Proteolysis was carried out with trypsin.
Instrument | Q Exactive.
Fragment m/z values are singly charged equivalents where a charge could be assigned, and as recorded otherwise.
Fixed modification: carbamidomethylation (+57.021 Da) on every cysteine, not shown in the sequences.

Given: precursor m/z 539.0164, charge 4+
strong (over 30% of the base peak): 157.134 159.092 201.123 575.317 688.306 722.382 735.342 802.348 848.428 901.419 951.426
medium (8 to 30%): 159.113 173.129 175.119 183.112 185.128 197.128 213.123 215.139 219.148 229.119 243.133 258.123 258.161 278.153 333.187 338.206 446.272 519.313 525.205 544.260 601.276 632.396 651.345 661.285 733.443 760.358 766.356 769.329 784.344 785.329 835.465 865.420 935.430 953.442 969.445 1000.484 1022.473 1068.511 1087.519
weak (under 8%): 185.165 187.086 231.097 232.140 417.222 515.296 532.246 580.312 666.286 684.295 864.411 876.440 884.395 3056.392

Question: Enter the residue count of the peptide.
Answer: The peptide has 20 residues.

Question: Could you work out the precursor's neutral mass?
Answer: The expression (m/z − 1.00728) × 4 evaluates to 2152.036 Da.

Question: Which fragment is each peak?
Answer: y2 (278.153), y4 (544.260), y5 (601.276), y6 (688.306), y7 (802.348), y8 (901.419), y9 (1000.484), y10 (1087.519), b2 (185.128), b9 (953.442), y7-H2O (784.344), y7-NH3 (785.329), y8-NH3 (884.395), b9-H2O (935.430), b17-NH3^2 (865.420), a2 (157.134), W immonium (159.092)

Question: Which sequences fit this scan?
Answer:
- LAWVGHDSSISVVNSGHEMK - 0.99

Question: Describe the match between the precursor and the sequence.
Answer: Against the calculated m/z of 539.0166, the error is -0.3 ppm.

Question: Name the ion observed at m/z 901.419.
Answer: The signal at m/z 901.419 corresponds to y8, namely the last 8 residues (VNSGHEMK), charge 1+.

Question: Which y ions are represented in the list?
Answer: y2, y4, y5, y6, y7, y8, y9 and y10.